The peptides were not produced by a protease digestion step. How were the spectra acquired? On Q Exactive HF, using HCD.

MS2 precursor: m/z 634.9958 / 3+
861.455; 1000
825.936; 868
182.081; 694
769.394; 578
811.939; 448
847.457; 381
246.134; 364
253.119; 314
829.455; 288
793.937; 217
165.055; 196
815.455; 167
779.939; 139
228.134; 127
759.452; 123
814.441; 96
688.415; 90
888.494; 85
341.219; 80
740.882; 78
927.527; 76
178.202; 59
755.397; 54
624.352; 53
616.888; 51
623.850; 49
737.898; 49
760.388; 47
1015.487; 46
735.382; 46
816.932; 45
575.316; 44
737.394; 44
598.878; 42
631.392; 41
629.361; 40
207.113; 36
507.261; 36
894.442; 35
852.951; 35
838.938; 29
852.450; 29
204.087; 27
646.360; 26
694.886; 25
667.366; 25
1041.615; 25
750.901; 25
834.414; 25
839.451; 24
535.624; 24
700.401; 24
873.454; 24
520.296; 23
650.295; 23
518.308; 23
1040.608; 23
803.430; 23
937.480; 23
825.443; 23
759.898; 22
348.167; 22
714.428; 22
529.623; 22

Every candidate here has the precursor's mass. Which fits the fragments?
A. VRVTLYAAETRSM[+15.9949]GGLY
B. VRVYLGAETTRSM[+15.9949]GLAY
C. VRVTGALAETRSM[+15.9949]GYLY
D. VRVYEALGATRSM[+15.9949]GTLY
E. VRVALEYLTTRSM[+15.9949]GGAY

Answer: B

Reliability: almost certain, 99%
Interpreted peaks:
182.081 y(1)+
253.119 y(2)+
518.308 b(4)+
623.850 b(11)++
624.352 b(11)++ isotope
631.392 b(5)+
667.366 b(12)++
688.415 b(6)+
740.882 b(13)++
759.452 b(7)+
760.388 b(14)-H2O++
769.394 b(14)++
816.932 b(15)-H2O++
825.936 b(15)++
852.450 b(16)-H2O++
852.951 b(16)-H2O++ isotope
861.455 b(16)++
888.494 b(8)+
1015.487 y(9)+